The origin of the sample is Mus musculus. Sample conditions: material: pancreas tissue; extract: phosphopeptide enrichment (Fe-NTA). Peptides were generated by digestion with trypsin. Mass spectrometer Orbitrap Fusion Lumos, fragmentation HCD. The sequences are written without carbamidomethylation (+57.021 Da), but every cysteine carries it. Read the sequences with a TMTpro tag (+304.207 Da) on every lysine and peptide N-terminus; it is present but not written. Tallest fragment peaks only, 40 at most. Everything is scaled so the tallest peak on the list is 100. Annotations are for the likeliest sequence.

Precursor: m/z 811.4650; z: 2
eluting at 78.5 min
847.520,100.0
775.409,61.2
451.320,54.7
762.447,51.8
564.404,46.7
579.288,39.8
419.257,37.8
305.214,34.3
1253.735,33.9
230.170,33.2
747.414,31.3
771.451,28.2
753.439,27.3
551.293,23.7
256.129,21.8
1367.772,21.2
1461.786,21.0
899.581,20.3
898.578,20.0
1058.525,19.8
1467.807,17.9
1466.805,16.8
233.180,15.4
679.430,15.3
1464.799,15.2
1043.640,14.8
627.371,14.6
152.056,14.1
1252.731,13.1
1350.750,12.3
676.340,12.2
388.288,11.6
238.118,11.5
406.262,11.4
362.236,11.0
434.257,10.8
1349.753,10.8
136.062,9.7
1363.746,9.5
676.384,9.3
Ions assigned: 451.32 y1 +K, 564.40 y2 +L, 679.43 y3 +D, 847.52 y5 +PA, 1043.64 y7 +PV, 419.26 b1 +N, 579.29 b2 +C, 676.34 b3 +P, 775.41 b4 +V, 1058.53 b7 +PAD, 551.29 a2, 747.41 a4, 305.21 intact tag
Best hit: NCPVPADLK
How sure: 99%
Precursor error: -0.0 ppm | From protein: Syncollin (Sycn, Q8VCK7) | Protein positions: 22-30 | Taxon: Mus musculus | Observed mass: 1620.915 Da | Cleavage: one end was not made by the enzyme